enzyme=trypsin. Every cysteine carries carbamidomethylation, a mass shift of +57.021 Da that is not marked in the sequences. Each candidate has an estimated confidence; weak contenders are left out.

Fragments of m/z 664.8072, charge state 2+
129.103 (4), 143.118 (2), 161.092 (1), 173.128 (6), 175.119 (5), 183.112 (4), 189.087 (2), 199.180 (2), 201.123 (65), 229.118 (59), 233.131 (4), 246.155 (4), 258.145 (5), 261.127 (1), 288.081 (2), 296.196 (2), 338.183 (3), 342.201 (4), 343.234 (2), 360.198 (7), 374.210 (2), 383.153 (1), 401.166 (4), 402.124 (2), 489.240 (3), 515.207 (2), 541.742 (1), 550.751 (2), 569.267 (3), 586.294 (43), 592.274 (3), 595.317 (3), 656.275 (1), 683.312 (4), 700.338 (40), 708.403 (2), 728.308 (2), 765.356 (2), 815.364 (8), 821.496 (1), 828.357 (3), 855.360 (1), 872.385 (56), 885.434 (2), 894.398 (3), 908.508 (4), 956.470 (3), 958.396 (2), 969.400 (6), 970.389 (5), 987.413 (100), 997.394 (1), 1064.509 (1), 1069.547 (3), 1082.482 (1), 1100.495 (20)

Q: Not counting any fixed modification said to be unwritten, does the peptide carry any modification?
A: Negative.

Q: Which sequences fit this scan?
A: DLIDGDNPENAR
Confidence: 0.99
Next best: none found

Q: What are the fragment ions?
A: 175.12 -> y1; 201.12 -> a2; 229.12 -> b2; 246.16 -> y2; 288.08 -> DGD internal; 342.20 -> b3; 360.20 -> y3; 401.17 -> IDGD internal; 402.12 -> DGDN internal; 489.24 -> y4; 541.74 -> y10-H2O++; 550.75 -> y10++; 569.27 -> y5-NH3; 586.29 -> y5; 683.31 -> y6-NH3; 700.34 -> y6; 815.36 -> y7; 855.36 -> y8-NH3; 872.39 -> y8; 970.39 -> y9-NH3; 987.41 -> y9; 1082.48 -> y10-H2O; 1100.50 -> y10

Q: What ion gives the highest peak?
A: Peak at m/z 987.413, assigned y9: the last 9 residues (DGDNPENAR), charge 1+.

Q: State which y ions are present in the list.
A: y1, y2, y3, y4, y5, y6, y7, y8, y9 and y10.

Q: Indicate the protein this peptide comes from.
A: Rap-GAP domain-containing protein (SMACR_04481, A0A8S8ZYB2), residues 9 to 20.